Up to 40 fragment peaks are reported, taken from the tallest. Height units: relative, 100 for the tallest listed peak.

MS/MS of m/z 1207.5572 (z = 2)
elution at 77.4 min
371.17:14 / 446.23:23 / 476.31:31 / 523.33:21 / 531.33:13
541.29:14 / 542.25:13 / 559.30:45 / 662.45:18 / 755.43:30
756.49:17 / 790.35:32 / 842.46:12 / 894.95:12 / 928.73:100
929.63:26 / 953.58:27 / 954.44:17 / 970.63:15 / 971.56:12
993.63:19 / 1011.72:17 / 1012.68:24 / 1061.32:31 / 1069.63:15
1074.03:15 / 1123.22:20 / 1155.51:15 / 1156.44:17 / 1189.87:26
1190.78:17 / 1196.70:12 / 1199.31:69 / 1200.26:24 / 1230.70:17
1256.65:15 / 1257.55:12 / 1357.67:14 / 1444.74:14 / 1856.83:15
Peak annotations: 476.31 (y4); 662.45 (y5); 790.35 (y6); 1155.51 (y9); 1256.65 (y10); 1357.67 (y11); 1444.74 (y12); 928.73 (y16++); 559.30 (b6); 755.43 (b8); 842.46 (b9); 970.63 (b10); 541.29 (b6-H2O); 531.33 (a6); 953.58 (y7 or b10-NH3); 756.49 (b8 M+1); 971.56 (b10 M+1); 1257.55 (y10 M+1)
Rank 1: IGSTAEPVSQSTTSDYQWDVSR
ID confidence: 0.99
PTMs: none; Calculated monoisotopic mass: 2413.1034 Da; Error: -1.5 ppm; Explained intensity: 48%; Bond coverage: 10 of 21; Protein match: Protein LYRIC (MTDH, Q86UE4); Taxon: Homo sapiens; Measured neutral mass: 2413.100 Da; Peptide ends: one end was not made by the enzyme; Stretches of unproven order: I1-E6, P7-V8, S14-Y16, D19-R22

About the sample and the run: Material from Homo sapiens was analysed. Sample conditions: strain: HEK293 Flp-In T-REx; material: centrosome-nucleus complexes; extract: streptavidin pull-down (BioID). Proteolytic enzyme: trypsin. Precursors were fragmented using CID; instrument: Orbitrap Fusion. The fragment scans are low resolution (about ±0.5 m/z).